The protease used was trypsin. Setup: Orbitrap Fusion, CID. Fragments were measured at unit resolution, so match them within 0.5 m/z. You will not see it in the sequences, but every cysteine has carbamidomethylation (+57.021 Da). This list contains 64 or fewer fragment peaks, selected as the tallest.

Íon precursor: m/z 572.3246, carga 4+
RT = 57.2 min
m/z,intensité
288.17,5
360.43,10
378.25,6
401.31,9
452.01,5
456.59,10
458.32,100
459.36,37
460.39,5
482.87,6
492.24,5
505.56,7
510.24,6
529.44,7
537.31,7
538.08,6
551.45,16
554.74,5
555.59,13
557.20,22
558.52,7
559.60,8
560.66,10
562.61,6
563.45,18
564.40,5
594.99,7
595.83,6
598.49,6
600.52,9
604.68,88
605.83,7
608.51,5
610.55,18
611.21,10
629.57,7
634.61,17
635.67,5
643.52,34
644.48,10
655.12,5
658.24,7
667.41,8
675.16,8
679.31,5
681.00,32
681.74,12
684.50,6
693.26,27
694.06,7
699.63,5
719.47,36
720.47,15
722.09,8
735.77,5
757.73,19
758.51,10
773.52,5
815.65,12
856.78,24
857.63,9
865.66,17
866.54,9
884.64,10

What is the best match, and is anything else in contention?
RFQKVDVVEPSVEDTVGILR
Match confidence: secure

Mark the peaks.
y2 288.17, y3 401.31, y4 458.32, y4 M+1 459.36, b9 2+ 551.45, y5 557.20, b16 3+ 610.55, b11 2+ 643.52, b12 2+ 693.26, b13 2+ 757.73, y7 773.52, b15 2+ 865.66

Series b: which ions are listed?
b9, b11, b12, b13, b15 and b16.

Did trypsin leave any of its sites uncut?
It contains 2, located after R1 and K4.

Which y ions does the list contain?
y2, y3, y4, y5 and y7.

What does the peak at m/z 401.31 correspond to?
It is y3 at m/z 401.31: the last 3 residues (ILR), charge 1+.